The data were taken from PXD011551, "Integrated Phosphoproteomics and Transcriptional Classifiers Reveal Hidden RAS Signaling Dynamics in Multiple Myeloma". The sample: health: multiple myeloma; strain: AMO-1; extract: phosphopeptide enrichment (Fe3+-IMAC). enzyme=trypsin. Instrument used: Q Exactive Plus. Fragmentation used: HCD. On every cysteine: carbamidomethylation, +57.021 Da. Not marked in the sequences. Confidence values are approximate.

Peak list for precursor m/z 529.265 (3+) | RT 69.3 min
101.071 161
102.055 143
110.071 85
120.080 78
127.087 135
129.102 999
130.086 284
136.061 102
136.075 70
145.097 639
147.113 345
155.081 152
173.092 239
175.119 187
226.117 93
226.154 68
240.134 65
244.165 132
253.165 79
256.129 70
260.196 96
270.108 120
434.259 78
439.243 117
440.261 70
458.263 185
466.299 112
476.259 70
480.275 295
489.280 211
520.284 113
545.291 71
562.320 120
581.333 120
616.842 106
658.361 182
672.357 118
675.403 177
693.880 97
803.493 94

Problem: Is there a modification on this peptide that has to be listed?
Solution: Yes, it bears phosphorylation on T3.

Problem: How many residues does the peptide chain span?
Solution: 14 amino acid residues.

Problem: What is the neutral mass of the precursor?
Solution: (m/z − 1.00728) × 3 = 1584.773 Da.

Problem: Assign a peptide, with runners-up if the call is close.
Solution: TAT(+79.97)ADDKKLQSSLK
Match probability: 0.99
Competing matches: -

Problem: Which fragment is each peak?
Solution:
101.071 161 immonium Q
102.055 143 unknown
110.071 85 unknown
120.080 78 unknown
127.087 135 unknown
129.102 999 y1-H2O
130.086 284 y1-NH3
136.061 102 unknown
136.075 70 unknown
145.097 639 a2
147.113 345 y1
155.081 152 b2-H2O
173.092 239 b2
175.119 187 unknown
226.117 93 unknown
226.154 68 unknown
240.134 65 unknown
244.165 132 unknown
253.165 79 unknown
256.129 70 b3-H3PO4
260.196 96 y2
270.108 120 unknown
434.259 78 y4
439.243 117 unknown
440.261 70 unknown
458.263 185 unknown
466.299 112 y8²⁺
476.259 70 unknown
480.275 295 unknown
489.280 211 unknown
520.284 113 unknown
545.291 71 y5-NH3
562.320 120 y5
581.333 120 y10²⁺
616.842 106 y11²⁺
658.361 182 y12-H3PO4²⁺
672.357 118 unknown
675.403 177 y6
693.880 97 y13-H3PO4²⁺
803.493 94 y7